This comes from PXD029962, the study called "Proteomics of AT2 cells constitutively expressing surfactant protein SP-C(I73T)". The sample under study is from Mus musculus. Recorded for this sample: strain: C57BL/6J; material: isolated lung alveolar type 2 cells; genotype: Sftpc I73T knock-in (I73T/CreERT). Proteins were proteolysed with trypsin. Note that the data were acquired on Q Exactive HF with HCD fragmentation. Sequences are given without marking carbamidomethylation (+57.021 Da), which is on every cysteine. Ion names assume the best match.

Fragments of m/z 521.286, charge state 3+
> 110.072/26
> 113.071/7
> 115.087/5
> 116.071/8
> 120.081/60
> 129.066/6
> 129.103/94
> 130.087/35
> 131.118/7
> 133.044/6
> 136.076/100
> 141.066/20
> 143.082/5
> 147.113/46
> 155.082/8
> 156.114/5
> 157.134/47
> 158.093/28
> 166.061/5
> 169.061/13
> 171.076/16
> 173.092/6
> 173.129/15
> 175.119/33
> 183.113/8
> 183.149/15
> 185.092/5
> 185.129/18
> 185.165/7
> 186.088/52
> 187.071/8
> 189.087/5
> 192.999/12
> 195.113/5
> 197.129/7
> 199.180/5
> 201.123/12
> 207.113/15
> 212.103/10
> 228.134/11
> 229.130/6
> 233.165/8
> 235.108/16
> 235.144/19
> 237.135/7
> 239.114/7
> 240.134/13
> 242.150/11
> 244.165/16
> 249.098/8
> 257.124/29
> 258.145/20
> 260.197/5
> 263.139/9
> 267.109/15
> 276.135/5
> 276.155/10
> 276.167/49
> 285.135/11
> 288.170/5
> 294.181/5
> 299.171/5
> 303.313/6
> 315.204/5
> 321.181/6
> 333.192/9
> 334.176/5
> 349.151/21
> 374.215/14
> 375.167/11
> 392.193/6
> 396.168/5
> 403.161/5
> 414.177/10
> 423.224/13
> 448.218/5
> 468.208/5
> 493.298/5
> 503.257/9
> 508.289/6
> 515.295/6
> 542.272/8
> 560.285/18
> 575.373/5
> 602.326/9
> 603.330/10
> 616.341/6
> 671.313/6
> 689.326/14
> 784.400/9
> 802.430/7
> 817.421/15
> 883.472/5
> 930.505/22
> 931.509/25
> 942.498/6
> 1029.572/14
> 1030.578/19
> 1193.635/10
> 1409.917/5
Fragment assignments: 147.113 is y(1) +K, 276.155 is y(2) +E, 423.224 is y(3) +F, 560.285 is y(4) +H, 689.326 is y(5) +E, 817.421 is y(6) +K, 930.505 is y(7) +I, 1029.572 is y(8) +V, 515.295 is y(8)++, 185.129 is b(2) +IA, 299.171 is b(3) +N, 129.103 is y(1)-H2O, 130.087 is y(1)-NH3, 258.145 is y(2)-H2O, 542.272 is y(4)-H2O, 671.313 is y(5)-H2O, 157.134 is a(2), 257.124 is ANA internal, 334.176 is AYV internal, 349.151 is NAY internal, 396.168 is EHF-H2O internal, 414.177 is EHF internal, 448.218 is NAYV internal, 508.289 is IKEH internal, 110.072 is H immonium, 120.081 is F immonium, 136.076 is Y immonium, 931.509 is y(7) 13C
Possible peptides:
* IANAYVIKEHFEK | 99%
Elemental formula: C73H112N18O20
Theoretical neutral mass: 1560.8300 Da
Intensity explained: 48%
Backbone bonds with an ion: 10 of 12
Protein: Regulator of microtubule dynamics protein 1 (Rmdn1, Q9DCV4)
Taxon: Mus musculus
Precursor neutral mass: 1560.836 Da